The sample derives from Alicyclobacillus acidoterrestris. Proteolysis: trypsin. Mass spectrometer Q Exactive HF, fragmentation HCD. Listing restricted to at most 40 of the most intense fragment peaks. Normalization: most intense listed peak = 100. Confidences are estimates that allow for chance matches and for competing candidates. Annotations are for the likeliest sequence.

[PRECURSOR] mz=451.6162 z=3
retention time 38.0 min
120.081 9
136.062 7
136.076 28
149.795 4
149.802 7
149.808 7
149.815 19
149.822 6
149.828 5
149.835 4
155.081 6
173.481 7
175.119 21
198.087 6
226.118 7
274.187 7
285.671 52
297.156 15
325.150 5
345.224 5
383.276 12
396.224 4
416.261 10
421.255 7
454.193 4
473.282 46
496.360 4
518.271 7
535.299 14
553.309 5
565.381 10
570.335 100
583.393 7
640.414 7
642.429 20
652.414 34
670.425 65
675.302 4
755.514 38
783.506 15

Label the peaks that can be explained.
{"y1 +R": 175.12, "y2 +V": 274.19, "y3 +A": 345.22, "y4 +A": 416.26, "y5 +G": 473.28, "y6 +P": 570.34, "y6(2+)": 285.67, "b3 +RIL": 383.28, "b4 +L": 496.36, "b5 +S": 583.39, "b6 +S": 670.43, "b7 +I": 783.51, "y6-NH3": 553.31, "b5-H2O": 565.38, "b6-H2O": 652.41, "a6": 642.43, "a7": 755.51, "int(PG)": 155.08, "int(PGA)": 226.12, "int(PGAA)": 297.16, "int(PGAAV)": 396.22}

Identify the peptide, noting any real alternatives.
{"RILLSSIPGAAVR": "very high, 99%"}

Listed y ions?
y1, y2, y3, y4, y5 and y6.

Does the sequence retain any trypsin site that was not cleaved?
The count is 1, after R1.